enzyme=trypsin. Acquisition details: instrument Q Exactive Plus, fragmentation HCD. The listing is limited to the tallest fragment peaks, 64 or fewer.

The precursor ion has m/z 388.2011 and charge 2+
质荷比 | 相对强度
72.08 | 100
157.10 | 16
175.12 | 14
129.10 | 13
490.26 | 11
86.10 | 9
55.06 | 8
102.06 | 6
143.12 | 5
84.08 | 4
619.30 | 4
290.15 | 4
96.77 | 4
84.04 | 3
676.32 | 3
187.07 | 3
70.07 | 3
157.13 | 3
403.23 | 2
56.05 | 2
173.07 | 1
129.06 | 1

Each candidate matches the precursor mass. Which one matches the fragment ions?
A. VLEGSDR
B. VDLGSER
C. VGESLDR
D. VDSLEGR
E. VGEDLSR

C fits best. The matched b and y ions number 3 for A, 2 for B, 7 for C, 2 for D and 5 for E.

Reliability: 99%
Annotation: 72.08 (immonium V) | 157.10 (b2) | 175.12 (y1) | 129.10 (a2) | 490.26 (y4) | 86.10 (immonium L/I) | 102.06 (immonium E) | 619.30 (y5) | 290.15 (y2) | 84.04 (immonium E-H2O) | 676.32 (y6) | 187.07 (int(GE)) | 403.23 (y3)